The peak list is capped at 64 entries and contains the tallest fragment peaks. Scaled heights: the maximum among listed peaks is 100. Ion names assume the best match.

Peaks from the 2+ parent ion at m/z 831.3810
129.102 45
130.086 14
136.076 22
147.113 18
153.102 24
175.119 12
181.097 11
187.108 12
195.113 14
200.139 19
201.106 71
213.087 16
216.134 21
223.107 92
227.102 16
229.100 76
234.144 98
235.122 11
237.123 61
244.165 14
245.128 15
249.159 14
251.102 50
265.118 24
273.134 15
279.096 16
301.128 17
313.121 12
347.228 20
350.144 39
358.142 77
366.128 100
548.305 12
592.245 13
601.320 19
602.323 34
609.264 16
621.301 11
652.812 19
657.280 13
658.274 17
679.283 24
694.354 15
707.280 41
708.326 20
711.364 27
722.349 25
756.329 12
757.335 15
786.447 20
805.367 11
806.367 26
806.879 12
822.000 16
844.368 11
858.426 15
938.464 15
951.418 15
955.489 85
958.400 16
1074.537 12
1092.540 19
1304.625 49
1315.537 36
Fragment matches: 147.113 is y1+ +K | 234.144 is y2+ +S | 347.228 is y3+ +I | 548.305 is y5+ +SN | 711.364 is y6+ +Y | 858.426 is y7+ +F | 955.489 is y8+ +P | 1092.540 is y9+ +H | 1304.625 is y11+ +PD | 652.812 is y11++ | 229.100 is b2+ +PM | 358.142 is b3+ +E | 707.280 is b6+ +PDH | 1315.537 is b11+ | 658.274 is b11++ | 129.102 is y1-H2O+ | 130.086 is y1-NH3+ | 216.134 is y2-H2O+ | 938.464 is y8-NH3+ | 1074.537 is y9-H2O+ | 708.326 is y12-H2O++ | 592.245 is b10-H2O++ | 201.106 is a2+ | 679.283 is a6+ | 213.087 is int. PD | 223.107 is int. YS-CO | 227.102 is int. EP | 245.128 is int. PF | 251.102 is int. YS | 350.144 is int. PDH | 609.264 is int. PFYSN | 722.349 is int. PFYSNI | 136.076 is immonium Y
Assignment: PMEPDHPFYSNISK
Match confidence: firm, 99%
Runners-up: none close
Chemical formula: C75H108N18O23S
Monoisotopic mass: 1660.7555 Da
Matched intensity: 65%
Measured neutral mass: 1660.747 Da
Termini: one end was not made by the enzyme
Order not fixed by the main ion series: P1-M2, P4-D5, S10-N11

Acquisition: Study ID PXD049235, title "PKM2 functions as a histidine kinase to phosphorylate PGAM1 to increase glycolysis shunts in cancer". The sample derives from Homo sapiens. Sample conditions: strain: A549; material: cells; extract: PGAM1 immunoprecipitate, in-gel digest. The peptides result from digestion with trypsin. Instrument used: Q Exactive HF. Fragmentation used: HCD.